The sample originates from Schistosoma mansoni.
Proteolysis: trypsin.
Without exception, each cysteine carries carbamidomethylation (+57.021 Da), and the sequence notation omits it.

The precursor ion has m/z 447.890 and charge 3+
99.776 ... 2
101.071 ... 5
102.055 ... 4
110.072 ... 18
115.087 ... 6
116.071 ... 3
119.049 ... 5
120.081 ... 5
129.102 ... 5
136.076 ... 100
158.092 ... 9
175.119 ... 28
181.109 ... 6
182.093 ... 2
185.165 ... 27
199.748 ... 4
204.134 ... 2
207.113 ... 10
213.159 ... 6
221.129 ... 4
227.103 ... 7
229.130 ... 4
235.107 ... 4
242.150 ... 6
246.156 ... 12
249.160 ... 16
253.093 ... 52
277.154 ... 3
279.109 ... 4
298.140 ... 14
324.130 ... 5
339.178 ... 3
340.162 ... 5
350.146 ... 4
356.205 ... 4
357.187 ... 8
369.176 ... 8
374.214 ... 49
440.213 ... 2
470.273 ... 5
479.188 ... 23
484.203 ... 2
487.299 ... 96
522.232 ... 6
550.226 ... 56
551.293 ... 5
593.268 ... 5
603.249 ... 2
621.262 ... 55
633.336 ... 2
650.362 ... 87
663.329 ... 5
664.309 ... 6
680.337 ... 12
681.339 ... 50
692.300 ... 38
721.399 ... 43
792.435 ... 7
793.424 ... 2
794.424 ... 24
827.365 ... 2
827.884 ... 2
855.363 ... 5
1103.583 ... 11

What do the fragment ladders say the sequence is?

Precursor neutral mass is 1340.648 Da (m/z 447.890, charge state 3+).

Reading the y ions from the C-terminus, with water plus a proton (19.018) as the start:
y1 175.119: +156.101 = R
y2 246.156: +71.037 = A
y3 374.214: +128.058 = Q
y4 487.299: +113.085 = L/I
y5 650.362: +163.063 = Y
y6 721.399: +71.037 = A
y7 792.435: +71.036 = A
Spacing between the final y ion and MH+: 549.22 = residues left unassigned

b ladder, starting at 1.007 for a proton, read from the N-terminus:
b2 253.093: +252.086 = a gap, perhaps D + H
b3 350.146: +97.053 = P
b4 479.188: +129.042 = E
b5 550.226: +71.038 = A
b6 621.262: +71.036 = A
b7 692.300: +71.038 = A
b8 855.363: +163.063 = Y

These singly charged ions give only part of the sequence: [gap 252.086]PEAAAYLQAR. Any L could be I.

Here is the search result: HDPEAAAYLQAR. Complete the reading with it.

Gap 252.086 -> HD (252.086)
Calculated mass 1340.647 Da; observed 1340.648 Da.

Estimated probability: 0.99
Interpreted peaks: 136.076 = imm(Y), 487.299 = y4, 650.362 = y5, 550.226 = b5, 621.262 = b6, 253.093 = b2, 374.214 = y3, 721.399 = y6, 692.300 = b7, 175.119 = y1, 479.188 = b4, 110.072 = imm(H), 249.160 = int(YL-CO), 298.140 = int(PEA), 246.156 = y2, 207.113 = int(AY-CO), 158.092 = y1-NH3, 357.187 = y3-NH3, 369.176 = int(PEAA), 792.435 = y7, 227.103 = int(PE), 522.232 = a5, 664.309 = a7, 242.150 = int(LQ), 593.268 = a6, 855.363 = b8, 470.273 = y4-NH3, 101.071 = imm(Q), 102.055 = imm(E), 235.107 = int(AY), 229.130 = y2-NH3, 350.146 = b3, 356.205 = y3-H2O, 277.154 = int(YL), 827.365 = a8, 603.249 = b6-H2O, 440.213 = int(PEAAA), 633.336 = y5-NH3